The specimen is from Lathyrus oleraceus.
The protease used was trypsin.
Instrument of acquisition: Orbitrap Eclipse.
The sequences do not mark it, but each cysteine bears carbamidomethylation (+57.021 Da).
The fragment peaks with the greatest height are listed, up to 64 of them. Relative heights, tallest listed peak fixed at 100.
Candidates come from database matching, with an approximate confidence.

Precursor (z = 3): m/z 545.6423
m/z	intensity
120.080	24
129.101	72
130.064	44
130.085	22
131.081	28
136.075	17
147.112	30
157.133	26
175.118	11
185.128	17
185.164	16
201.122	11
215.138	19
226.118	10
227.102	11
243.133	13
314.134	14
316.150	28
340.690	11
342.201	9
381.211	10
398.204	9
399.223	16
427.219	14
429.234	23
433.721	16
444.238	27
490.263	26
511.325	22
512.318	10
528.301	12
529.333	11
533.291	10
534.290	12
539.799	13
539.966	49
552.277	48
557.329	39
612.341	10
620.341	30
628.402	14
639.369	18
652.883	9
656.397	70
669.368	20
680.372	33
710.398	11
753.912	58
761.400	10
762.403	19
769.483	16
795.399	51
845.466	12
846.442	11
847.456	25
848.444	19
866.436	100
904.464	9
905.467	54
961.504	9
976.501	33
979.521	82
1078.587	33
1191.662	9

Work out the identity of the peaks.
imm. F 120.080, y1-H2O 129.101, y1-NH3 130.085, y1 147.112, int. IA-CO 157.133, int. IA 185.128, b3-NH3 314.134, int. SDL 316.150, y6²⁺ 340.690, int. DLL 342.201, y3 381.211, y7²⁺ 398.204, int. VIAD 399.223, b4-NH3 427.219, int. SDLL 429.234, y8²⁺ 433.721, y9²⁺ 490.263, a5 529.333, y10²⁺ 539.799, precursor-NH3³⁺ 539.966, y5 552.277, b5 557.329, a6 628.402, b6-NH3 639.369, y12²⁺ 652.883, b6 656.397, y6 680.372, y13²⁺ 710.398, y14²⁺ 753.912, b7 769.483, y7 795.399, y8 866.436, y9-H2O 961.504, y9 979.521, y10 1078.587, y11 1191.662

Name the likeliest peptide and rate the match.
* KSDLLVIADKGNSFK [firm]

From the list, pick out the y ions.
y1, y3, y5, y6, y7, y8, y9, y10, y11, y12, y13 and y14.